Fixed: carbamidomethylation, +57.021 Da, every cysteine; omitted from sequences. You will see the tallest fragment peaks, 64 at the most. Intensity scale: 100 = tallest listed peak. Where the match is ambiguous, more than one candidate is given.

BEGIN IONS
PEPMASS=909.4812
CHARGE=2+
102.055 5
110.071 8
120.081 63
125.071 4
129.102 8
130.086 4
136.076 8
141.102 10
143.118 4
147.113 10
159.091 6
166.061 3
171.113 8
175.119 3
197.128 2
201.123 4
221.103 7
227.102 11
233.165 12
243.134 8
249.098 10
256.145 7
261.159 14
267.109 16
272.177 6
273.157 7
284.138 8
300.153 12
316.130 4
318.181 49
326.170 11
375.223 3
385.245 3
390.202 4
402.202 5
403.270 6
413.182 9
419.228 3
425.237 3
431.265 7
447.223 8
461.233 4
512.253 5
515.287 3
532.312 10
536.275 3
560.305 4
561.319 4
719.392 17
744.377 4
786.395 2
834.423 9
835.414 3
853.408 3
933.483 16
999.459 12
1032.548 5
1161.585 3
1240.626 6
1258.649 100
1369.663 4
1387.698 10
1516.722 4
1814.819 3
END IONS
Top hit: GLFLEPEVVDGTSVDLK
How sure: 0.99
Modifications: none
Molecular formula: C82H132N18O28
Calculated monoisotopic mass: 1816.9458 Da
Error: +1.1 ppm
Intensity explained: 68%
Cleavages seen: 12 of 16
Source protein: Flap endonuclease 1 (fen1, Q6TNU4)
Position in protein: 281-297
Organism: Danio rerio
Precursor neutral mass: 1816.948 Da
Residues the ladder does not order: G1-L2, G11-T12, S13-V14, D15-L16
Marked peaks: y1 147.113, y3 375.223, y5 561.319, y7 719.392, y8 834.423, y9 933.483, y10 1032.548, y11 1161.585, y12 1258.649, y13 1387.698, b2 171.113, b3 318.181, b4 431.265, b5 560.305, b7 786.395, y1-H2O 129.102, y1-NH3 130.086, y12-H2O 1240.626, y13-H2O 1369.663, a2 143.118, a4 403.270, a5 532.312, internal-EP 227.102, internal-LF-CO 233.165, internal-LE 243.134, internal-LF 261.159, internal-PEV 326.170, internal-FLE 390.202, internal-PEVV 425.237, immonium E 102.055, immonium F 120.081

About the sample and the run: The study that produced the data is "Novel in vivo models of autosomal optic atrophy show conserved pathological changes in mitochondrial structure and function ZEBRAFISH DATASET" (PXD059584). The analysed material came from Danio rerio. The sample was digested using trypsin. What were the spectra measured on? Q Exactive. Fragments with a clear isotope pattern were recalculated as singly charged ions.